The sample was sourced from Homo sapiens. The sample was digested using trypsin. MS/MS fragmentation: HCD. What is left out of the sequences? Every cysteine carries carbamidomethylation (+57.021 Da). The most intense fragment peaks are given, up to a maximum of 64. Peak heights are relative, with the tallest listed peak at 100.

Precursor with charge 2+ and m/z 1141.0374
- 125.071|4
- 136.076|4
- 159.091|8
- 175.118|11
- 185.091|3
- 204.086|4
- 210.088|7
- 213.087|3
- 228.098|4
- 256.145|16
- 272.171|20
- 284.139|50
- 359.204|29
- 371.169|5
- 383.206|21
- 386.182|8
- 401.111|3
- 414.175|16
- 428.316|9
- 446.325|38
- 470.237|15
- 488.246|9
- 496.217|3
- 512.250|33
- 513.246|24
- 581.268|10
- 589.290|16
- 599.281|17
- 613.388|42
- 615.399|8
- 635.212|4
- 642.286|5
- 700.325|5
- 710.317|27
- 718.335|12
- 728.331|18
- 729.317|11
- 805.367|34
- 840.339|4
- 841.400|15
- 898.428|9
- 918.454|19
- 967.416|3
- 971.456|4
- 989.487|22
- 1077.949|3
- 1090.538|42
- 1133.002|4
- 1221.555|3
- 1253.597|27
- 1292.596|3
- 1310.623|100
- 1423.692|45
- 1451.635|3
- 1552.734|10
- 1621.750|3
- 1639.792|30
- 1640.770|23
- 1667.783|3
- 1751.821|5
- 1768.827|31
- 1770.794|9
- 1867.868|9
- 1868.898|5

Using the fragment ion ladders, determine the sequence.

The precursor appears at m/z 1141.0374 with charge 2+; its neutral mass is 2280.060 Da.

Here is the y series, read from the C-terminus and starting from water plus a proton (19.018):
y1 175.118: +156.100 = R
y2 272.171: +97.053 = P
y3 359.204: +87.033 = S
y4 488.246: +129.042 = E
y5 589.290: +101.044 = T
y6 718.335: +129.045 = E
y7 805.367: +87.032 = S
y8 918.454: +113.087 = L/I
y9 989.487: +71.033 = A
y10 1090.538: +101.051 = T
y11 1253.597: +163.059 = Y
y12 1310.623: +57.026 = G
y13 1423.692: +113.069 = L/I
y14 1552.734: +129.042 = E
y16 1768.827: +216.093 = a gap that could be D + T, or E + S
Final y -> MH+: 512.24 = residues left unassigned

The b series goes from the N-terminus, and its starting value is a proton (1.007):
b 228.098: +227.091 = residues left unassigned
b 414.175: +186.077 = W
b 513.246: +99.071 = V
b 642.286: +129.040 = E
b 729.317: +87.031 = S
b 971.456: +242.139 = a gap that could be E + L/I, or K + N
b 1292.596: +321.140 = residues left unassigned

Result: [227.091 Da]WVESELGYTALSETESPR, incomplete where a mass is shown. L stands for leucine or isoleucine, which have the same mass.

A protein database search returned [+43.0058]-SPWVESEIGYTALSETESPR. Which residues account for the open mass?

227.091 Da is [+43.0058]-SP, whose residues add up to 227.091.
Peptide mass: 2280.055 Da (calculated).

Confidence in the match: high
Fragment ions: y1 (175.118); y2 (272.171); y3 (359.204); y4 (488.246); y5 (589.290); y6 (718.335); y7 (805.367); y8 (918.454); y9 (989.487); y10 (1090.538); y11 (1253.597); y12 (1310.623); y13 (1423.692); y14 (1552.734); y15 (1639.792); y16 (1768.827); y17 (1867.868); b2 (228.098); b3 (414.175); b4 (513.246); b5 (642.286); b6 (729.317); b8 (971.456); b11 (1292.596); y4-18 (470.237); y6-18 (700.325); y15-18 (1621.750); b2-18 (210.088); b7-18 (840.339); a3 (386.182); SP internal (185.091); PW-28 internal (256.145); PW internal (284.139); PWV internal (383.206); PWVE internal (512.250); PWVES internal (599.281); immonium Y (136.076); immonium W (159.091)